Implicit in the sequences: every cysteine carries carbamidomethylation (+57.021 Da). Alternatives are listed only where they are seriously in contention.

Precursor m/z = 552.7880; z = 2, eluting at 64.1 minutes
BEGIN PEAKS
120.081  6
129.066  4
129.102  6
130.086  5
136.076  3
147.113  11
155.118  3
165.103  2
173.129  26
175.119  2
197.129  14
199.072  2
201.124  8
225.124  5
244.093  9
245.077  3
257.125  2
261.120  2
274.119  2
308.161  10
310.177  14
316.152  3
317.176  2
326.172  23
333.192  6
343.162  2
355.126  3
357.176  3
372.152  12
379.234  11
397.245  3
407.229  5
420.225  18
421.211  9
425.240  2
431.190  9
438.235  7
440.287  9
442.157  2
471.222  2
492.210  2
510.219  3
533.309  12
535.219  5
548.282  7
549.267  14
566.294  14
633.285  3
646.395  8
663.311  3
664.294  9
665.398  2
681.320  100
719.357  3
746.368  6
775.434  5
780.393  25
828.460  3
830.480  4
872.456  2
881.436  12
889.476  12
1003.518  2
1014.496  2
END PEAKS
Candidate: TNNEIISWK
Match confidence: confident, 99%
Modifications: none; Explained intensity: 18%; Source protein: Uncharacterized protein (g.34946, A0A1B6FG02); Location: 40-48; Stretches of unproven order: none
Fragment ions: 147.11 -> y1; 333.19 -> y2; 420.23 -> y3; 533.31 -> y4; 646.40 -> y5; 775.43 -> y6; 889.48 -> y7; 1003.52 -> y8; 129.10 -> y1-H2O; 130.09 -> y1-NH3; 872.46 -> y7-NH3; 199.07 -> b2-NH3; 442.16 -> b4-NH3

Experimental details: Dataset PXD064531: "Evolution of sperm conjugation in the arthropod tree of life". The sample: organism: Cuerna striata; material: spermatostyles (pooled from several males); extract: SDS-PAGE gel slice, in-gel tryptic digest; fraction: gel slice 2. The proteins were cleaved with trypsin. Instrument of acquisition: Orbitrap Fusion Lumos.